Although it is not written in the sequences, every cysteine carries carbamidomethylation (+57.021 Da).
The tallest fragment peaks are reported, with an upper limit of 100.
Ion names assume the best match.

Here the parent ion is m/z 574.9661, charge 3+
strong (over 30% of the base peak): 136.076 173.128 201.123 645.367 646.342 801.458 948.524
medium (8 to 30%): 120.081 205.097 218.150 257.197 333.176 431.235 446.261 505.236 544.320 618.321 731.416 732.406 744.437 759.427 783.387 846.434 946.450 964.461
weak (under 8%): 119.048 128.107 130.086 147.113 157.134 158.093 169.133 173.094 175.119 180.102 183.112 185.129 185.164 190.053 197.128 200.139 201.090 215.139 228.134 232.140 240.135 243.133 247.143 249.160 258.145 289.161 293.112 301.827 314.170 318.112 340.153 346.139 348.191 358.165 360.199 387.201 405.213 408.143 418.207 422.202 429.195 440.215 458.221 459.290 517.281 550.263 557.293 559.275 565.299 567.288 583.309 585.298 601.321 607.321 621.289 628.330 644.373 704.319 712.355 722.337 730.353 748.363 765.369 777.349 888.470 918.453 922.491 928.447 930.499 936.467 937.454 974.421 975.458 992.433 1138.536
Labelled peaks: 130.086 (y1-NH3) | 136.076 (imm(Y)) | 147.113 (y1) | 200.139 (y2-H2O) | 201.123 (y2-NH3) | 215.139 (a2) | 218.150 (y2) | 243.133 (b2) | 314.170 (int IAE) | 333.176 (y3) | 429.195 (int AELD) | 446.261 (y4) | 458.221 (int KEEA) | 557.293 (y5-H2O) | 583.309 (b5-H2O) | 601.321 (b5) | 628.330 (y6-H2O) | 646.342 (y6) | 712.355 (b6-H2O) | 730.353 (b6) | 759.427 (y7) | 783.387 (b7-H2O) | 922.491 (y8) | 936.467 (a8) | 946.450 (b8-H2O) | 964.461 (b8)
What it could be:
#1 ELTKEEAYIAELDAK (prob. 99%)
Molecular formula: C76H123N17O28; Theoretical neutral mass: 1721.8723 Da; Error: +2.4 ppm; Bonds covered: 10 of 14; Source protein: ATP citrate synthase (acl2, A0A8S8ZNP2); Taxon: Sordaria macrospora; Neutral mass: 1721.876 Da
Apparently also in the isolation window: TVFGVTLAQGR/2 at m/z 574.82, with 175.119 (y1) | 232.140 (y2) | 348.191 (b3) | 360.199 (y3) | 405.213 (b4) | 431.235 (y4) | 544.320 (y5) | 645.367 (y6) | 744.437 (y7) | 801.458 (y8) | 948.524 (y9)

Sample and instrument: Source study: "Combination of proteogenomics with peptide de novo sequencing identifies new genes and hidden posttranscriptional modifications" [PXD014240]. The biological source of the sample is Sordaria macrospora. For digestion, trypsin was used.